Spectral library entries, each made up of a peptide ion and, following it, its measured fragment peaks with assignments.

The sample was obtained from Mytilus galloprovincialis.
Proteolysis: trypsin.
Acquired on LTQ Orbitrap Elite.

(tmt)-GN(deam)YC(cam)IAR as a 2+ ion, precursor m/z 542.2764
102.055 (3)
110.071 (6)
112.086 (4) [imm(R-NH3)]
116.016 (4)
116.070 (5)
120.080 (5)
133.043 (14) [imm(C(cam))]
136.076 (16) [imm(Y)]
141.102 (5)
155.773 (2)
158.092 (9) [y1-NH3]
167.092 (11)
168.084 (2)
175.118 (41) [y1]
186.124 (3)
186.176 (2)
188.159 (4)
195.075 (4)
229.129 (7) [y2-NH3]
230.170 (30) [intact tag]
232.555 (2)
234.991 (2)
235.071 (3)
237.083 (2)
243.263 (2)
246.126 (4)
253.242 (30)
255.247 (3)
257.255 (74)
261.268 (100)
263.162 (2)
285.769 (2)
287.191 (5) [b1]
288.277 (2)
288.615 (2)
301.620 (2)
303.915 (2)
304.691 (2)
305.201 (13)
324.101 (6)
330.232 (7)
341.143 (2)
342.212 (4) [y3-NH3]
343.388 (2)
345.157 (3) [internal C(cam)IA]
376.274 (5)
402.218 (36) [b2]
408.159 (2)
411.849 (3)
412.884 (3)
429.088 (3)
490.208 (3)
519.269 (8) [y4]
520.322 (6)
529.201 (3)
547.223 (3)
565.281 (36) [b3]
590.738 (3)
612.230 (3)
619.390 (4)
623.249 (3)
634.302 (9)
653.875 (3)
665.303 (4) [y5-NH3]
677.344 (3)
681.322 (3)
682.333 (72) [y5]
697.316 (17) [a4]
708.309 (3)
725.312 (32) [b4]
727.574 (4)
751.353 (7)
797.357 (16) [y6]
810.405 (12) [a5]
838.394 (6) [b5]
854.384 (10)
858.398 (3)
904.570 (3)
908.391 (6)
925.417 (26)
926.419 (64)
928.428 (4)
1015.096 (4)
1075.668 (4)
1083.538 (6) [precursor]
Estimated confidence: 99%

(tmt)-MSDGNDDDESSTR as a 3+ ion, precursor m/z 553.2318
102.054 (7) [imm(E)]
104.053 (16) [imm(M)]
116.070 (2)
144.077 (2) [internal GN-CO]
158.092 (7) [y1-NH3]
172.072 (2) [internal GN]
173.055 (2) [internal DG]
175.119 (19) [y1]
185.056 (7) [internal SD-H2O]
189.087 (2) [internal ST]
199.071 (2) [internal ES-H2O]
201.069 (2)
203.066 (5) [internal SD]
217.082 (4) [internal ES]
230.170 (6) [intact tag]
231.061 (6) [internal DD]
245.077 (4) [internal DE]
247.177 (3)
248.181 (100)
253.242 (11)
255.261 (13)
257.255 (13)
259.140 (11) [y2-NH3]
259.274 (12)
276.166 (6) [y2]
289.207 (7)
341.145 (4)
345.198 (7)
346.172 (4) [y3-NH3]
363.198 (23) [y3]
432.226 (6)
448.242 (8) [b2]
450.231 (57) [y4]
489.250 (5)
500.237 (3)
517.245 (5)
558.271 (3)
561.262 (17) [y5-H2O]
563.269 (12) [b3]
579.272 (39) [y5]
592.297 (5) [a4]
603.294 (6)
620.291 (27) [b4]
637.317 (3)
676.290 (4) [y6-H2O]
689.314 (4)
694.300 (35) [y6]
701.293 (6)
706.336 (4) [a5]
717.306 (4) [b5-NH3]
718.318 (5)
734.335 (12) [b5]
735.329 (1)
791.317 (3) [y7-H2O]
809.328 (19) [y7]
832.335 (4) [b6-NH3]
849.363 (4) [b6]
906.342 (4) [y8-H2O]
924.353 (10) [y8]
947.363 (6) [b7-NH3]
Estimated confidence: 99%

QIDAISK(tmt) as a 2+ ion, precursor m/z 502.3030
101.071 (7) [a1]
110.071 (6)
112.087 (2)
116.070 (3)
132.141 (2)
136.075 (2)
155.117 (4)
157.133 (5)
158.092 (5)
169.133 (11)
173.128 (4)
175.119 (16)
182.128 (8)
183.113 (10)
187.071 (3)
188.159 (3)
196.144 (40)
197.128 (49)
200.139 (14)
201.123 (5)
210.123 (3)
211.108 (1)
213.087 (2)
214.154 (46) [a2]
224.139 (4) [b2-H2O]
225.123 (17) [b2-NH3]
228.134 (4)
229.118 (4)
230.170 (47) [intact tag]
242.150 (2) [b2]
248.181 (2)
251.247 (66)
253.241 (56)
253.253 (4)
254.150 (1)
257.255 (58)
261.268 (89)
271.176 (1)
273.212 (2)
289.207 (1)
294.145 (2)
300.155 (3) [internal IDA]
305.180 (2)
312.154 (2)
313.244 (2)
317.201 (2)
330.269 (3)
339.166 (19) [b3-H2O]
340.150 (29) [b3-NH3]
345.197 (4)
349.305 (3)
357.175 (5) [b3]
375.234 (2)
376.275 (35) [y1]
382.207 (2)
383.192 (2)
410.202 (6) [b4-H2O]
433.295 (3)
443.419 (1)
444.278 (21)
459.239 (2)
462.304 (2)
463.307 (100) [y2]
473.327 (2)
486.337 (3)
489.359 (5)
516.260 (11)
519.260 (5)
520.327 (3)
545.339 (2)
558.380 (2) [y3-H2O]
575.398 (2)
576.391 (43) [y3]
601.349 (6)
629.343 (6)
632.343 (5)
642.359 (2)
643.352 (1)
647.428 (25) [y4]
659.382 (14)
677.438 (13)
688.338 (2)
698.364 (4)
716.375 (13)
731.411 (2)
744.442 (2) [y5-H2O]
762.454 (53) [y5]
774.408 (2)
776.506 (8)
785.132 (2)
786.969 (1)
793.346 (1)
829.456 (2)
845.443 (4)
846.452 (10)
848.457 (17)
873.753 (1)
875.542 (3) [y6]
997.413 (1)
1003.573 (7)
Estimated confidence: 99%

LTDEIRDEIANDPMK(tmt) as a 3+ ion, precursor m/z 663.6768
133.061 (2)
142.122 (6)
153.102 (4)
158.092 (4)
162.091 (2)
169.133 (3)
175.119 (5)
184.071 (2)
185.092 (3) [internal DP-CO]
187.144 (11) [a2]
197.129 (4) [b2-H2O]
199.072 (3) [internal TD-H2O]
201.106 (7)
212.103 (3)
213.088 (3) [internal DP]
217.082 (4) [internal TD]
230.077 (3) [internal ND]
230.170 (20) [intact tag]
245.077 (5) [internal DE]
251.248 (23)
253.242 (13)
255.261 (13)
257.255 (25)
259.275 (37)
284.087 (3)
303.206 (5)
312.155 (4) [b3-H2O]
330.166 (4) [b3]
371.158 (6)
376.276 (52) [y1]
420.512 (2)
429.088 (2)
429.270 (7)
459.209 (6) [b4]
489.358 (2)
507.317 (65) [y2]
514.258 (3) [internal DEIR]
586.355 (3) [y3-H2O]
601.331 (5)
603.402 (2)
604.370 (100) [y3]
615.306 (3)
626.280 (2)
698.380 (3)
719.395 (9) [y4]
728.391 (4) [b6]
730.334 (10)
731.458 (3)
741.299 (3)
758.332 (7)
763.362 (3)
771.436 (3)
799.435 (3)
831.382 (6)
833.441 (4) [y5]
842.469 (5)
843.418 (17) [b7]
855.459 (2)
859.378 (11)
871.417 (4)
904.474 (3) [y6]
909.025 (2)
927.453 (4)
942.453 (3)
944.469 (35) [a8]
972.464 (58) [b8]
1032.078 (3)
1056.489 (7)
1085.550 (13) [b9]
1128.589 (12) [y8-H2O]
1129.577 (7) [y8-NH3]
1154.491 (3)
1156.588 (8) [b10]
1157.561 (5)
1171.519 (21)
1188.387 (3)
1191.053 (3)
1215.959 (3)
1255.543 (4)
1256.531 (5)
1270.631 (6) [b11]
1271.083 (3)
1272.566 (14)
1287.639 (3)
1314.664 (5)
1316.166 (3)
1331.691 (3)
1360.242 (3)
1368.613 (9)
1378.261 (3)
1385.656 (14) [b12]
1406.485 (3)
1468.114 (3)
1480.957 (3)
1538.130 (3)
1559.797 (3)
1701.769 (4)
1758.816 (3)
1799.745 (4)
1978.583 (5)
Estimated confidence: 99%